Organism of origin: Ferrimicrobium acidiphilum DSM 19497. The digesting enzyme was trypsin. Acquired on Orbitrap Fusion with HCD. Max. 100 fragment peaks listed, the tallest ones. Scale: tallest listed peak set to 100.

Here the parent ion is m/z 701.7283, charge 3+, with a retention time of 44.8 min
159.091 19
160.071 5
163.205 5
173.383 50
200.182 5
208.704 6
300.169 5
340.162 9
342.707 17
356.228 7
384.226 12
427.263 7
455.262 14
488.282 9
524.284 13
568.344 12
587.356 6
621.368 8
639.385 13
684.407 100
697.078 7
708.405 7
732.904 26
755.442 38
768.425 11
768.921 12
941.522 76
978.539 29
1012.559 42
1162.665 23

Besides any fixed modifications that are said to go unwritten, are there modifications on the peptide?
No, there is none to report.

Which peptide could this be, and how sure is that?
GGVGLALAPGGQIAWAPVIAER
Posterior probability: 0.99

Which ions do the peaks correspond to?
159.091 W immonium, 340.162 internal-PGGQ, 342.707 y6^2, 356.228 a5, 384.226 b5, 455.262 b6, 488.282 y4, 524.284 internal-PGGQIA, 568.344 b7, 587.356 y5, 621.368 b8-H2O, 639.385 b8, 684.407 y6, 732.904 y14^2, 755.442 y7, 768.425 y15^2, 768.921 y15^2 13C, 941.522 y8, 978.539 b12, 1012.559 y9, 1162.665 b14

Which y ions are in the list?
y4, y5, y6, y7, y8, y9, y14 and y15.

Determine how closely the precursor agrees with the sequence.
Theoretical m/z 701.7285; mass error -0.3 ppm.

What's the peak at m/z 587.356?
m/z 587.356 corresponds to y5, i.e. the last 5 residues (VIAER), charge 1+.

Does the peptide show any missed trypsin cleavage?
Count: 0.